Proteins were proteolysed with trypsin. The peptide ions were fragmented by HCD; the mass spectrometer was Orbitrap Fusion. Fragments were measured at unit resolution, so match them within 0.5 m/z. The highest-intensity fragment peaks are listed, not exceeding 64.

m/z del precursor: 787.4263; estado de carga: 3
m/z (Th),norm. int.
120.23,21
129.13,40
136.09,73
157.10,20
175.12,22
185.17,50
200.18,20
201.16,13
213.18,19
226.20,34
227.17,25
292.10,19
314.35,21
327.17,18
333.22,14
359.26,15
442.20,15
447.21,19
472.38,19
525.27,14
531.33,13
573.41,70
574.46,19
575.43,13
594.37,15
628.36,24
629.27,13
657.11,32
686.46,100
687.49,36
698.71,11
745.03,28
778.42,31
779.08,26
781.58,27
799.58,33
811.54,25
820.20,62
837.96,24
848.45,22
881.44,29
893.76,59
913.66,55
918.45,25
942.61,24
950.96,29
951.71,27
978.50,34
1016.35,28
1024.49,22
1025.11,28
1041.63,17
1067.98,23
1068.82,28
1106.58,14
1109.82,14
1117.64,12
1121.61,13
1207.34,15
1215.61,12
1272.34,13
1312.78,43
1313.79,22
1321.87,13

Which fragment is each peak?
y1 +R = 175.12; y3 +LA = 359.26; y4 +L = 472.38; y5 +T = 573.41; y6 +L = 686.46; y7 +L = 799.58; y8 +N = 913.66; y9 +Q = 1041.63; y12 +PSS = 1312.78; y12++ = 657.11; y15++ +PKT = 820.20; y16++ +F = 893.76; y17++ +D = 950.96; y18++ +F = 1024.49; y19++ +S = 1067.98; y20+++ +P = 745.03; b2 +AG = 129.13; b3 +P = 226.20; b16++ = 837.96; b5-H2O = 442.20; y1-H2O or b4++ = 157.10; y11 or b12-NH3 = 1215.61; imm F = 120.23; y5 13C = 574.46; y6 13C = 687.49; y12 13C = 1313.79

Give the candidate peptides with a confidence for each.
AGPSFDFPKTPSSQNLLTLLAR (high)

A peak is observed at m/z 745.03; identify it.
Peak m/z 745.03 -> y20+++: the last 20 residues (PSFDFPKTPSSQNLLTLLAR), charge 3+.

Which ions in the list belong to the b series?
b2, b3 and b16.

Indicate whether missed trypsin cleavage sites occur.
Missed sites: 1, after K9.

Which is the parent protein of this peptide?
Serine/threonine-protein kinase ULK1 (Ulk1, O70405), residues 626 to 647.